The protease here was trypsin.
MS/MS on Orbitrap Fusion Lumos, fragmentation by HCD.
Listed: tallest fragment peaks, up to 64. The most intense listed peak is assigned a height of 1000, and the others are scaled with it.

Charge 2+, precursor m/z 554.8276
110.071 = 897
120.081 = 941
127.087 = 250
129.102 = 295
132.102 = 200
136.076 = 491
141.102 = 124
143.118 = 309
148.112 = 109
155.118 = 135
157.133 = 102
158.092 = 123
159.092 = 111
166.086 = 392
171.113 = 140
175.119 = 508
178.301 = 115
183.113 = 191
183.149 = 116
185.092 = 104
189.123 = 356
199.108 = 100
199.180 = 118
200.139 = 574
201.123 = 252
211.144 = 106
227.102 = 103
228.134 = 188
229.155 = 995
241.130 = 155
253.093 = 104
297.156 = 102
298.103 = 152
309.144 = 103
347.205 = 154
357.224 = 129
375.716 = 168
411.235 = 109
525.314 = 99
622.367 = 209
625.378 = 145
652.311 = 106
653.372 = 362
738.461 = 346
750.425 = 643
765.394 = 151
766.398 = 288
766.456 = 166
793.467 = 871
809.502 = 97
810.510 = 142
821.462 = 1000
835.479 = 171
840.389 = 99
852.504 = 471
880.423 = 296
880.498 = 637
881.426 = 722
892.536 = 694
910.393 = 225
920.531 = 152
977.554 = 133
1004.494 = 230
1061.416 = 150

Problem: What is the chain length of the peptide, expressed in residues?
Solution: 10 residues long.

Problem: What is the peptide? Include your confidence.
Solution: LSRPAQLNPL [0.99]

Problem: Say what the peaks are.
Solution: y_1 = 132.102, b_2-H2O = 183.113, b_2 = 201.123, y_2-H2O = 211.144, y_2 = 229.155, b_3 = 357.224, b_5 = 525.314, a_6 = 625.378, b_6 = 653.372, a_7 = 738.461, b_7 = 766.456, a_8 = 852.504, b_8 = 880.498, b_9 = 977.554